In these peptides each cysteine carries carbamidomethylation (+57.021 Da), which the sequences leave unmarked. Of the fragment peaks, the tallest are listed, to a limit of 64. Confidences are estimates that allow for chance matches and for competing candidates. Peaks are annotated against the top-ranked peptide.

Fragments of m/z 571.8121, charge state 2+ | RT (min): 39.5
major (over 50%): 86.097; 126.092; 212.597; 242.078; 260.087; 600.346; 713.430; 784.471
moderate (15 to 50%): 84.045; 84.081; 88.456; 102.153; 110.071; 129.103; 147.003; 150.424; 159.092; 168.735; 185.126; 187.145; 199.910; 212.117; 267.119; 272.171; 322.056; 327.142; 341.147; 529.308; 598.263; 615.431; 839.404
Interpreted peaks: 272.171 is y2+ +PR | 529.308 is y4+ +SK[+42.0106] | 600.346 is y5+ +A | 713.430 is y6+ +I | 784.471 is y7+ +A | 260.087 is b3+ +DGS | 242.078 is b3-H2O+ | 341.147 is b4-H2O+ | 86.097 is imm L/I | 126.092 is imm K(ac)-NH3
ID: DGSVAIASK[+42.0106]PR (confident)
Chemical formula: C48H83N15O17
Calculated monoisotopic mass: 1141.6091 Da
Mass error: +0.4 ppm
Intensity explained: 53%
Backbone bonds with an ion: 6 of 10
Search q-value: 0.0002
Precursor neutral mass: 1141.610 Da

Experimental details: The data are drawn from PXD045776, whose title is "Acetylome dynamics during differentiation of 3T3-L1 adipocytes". The sample derives from Mus musculus. Experimental condition: strain: 3T3-L1; material: differentiating adipocyte cells; extract: acetyl-lysine peptide immunoaffinity enrichment. For digestion, trypsin was used. What were the spectra measured on? Q Exactive HF.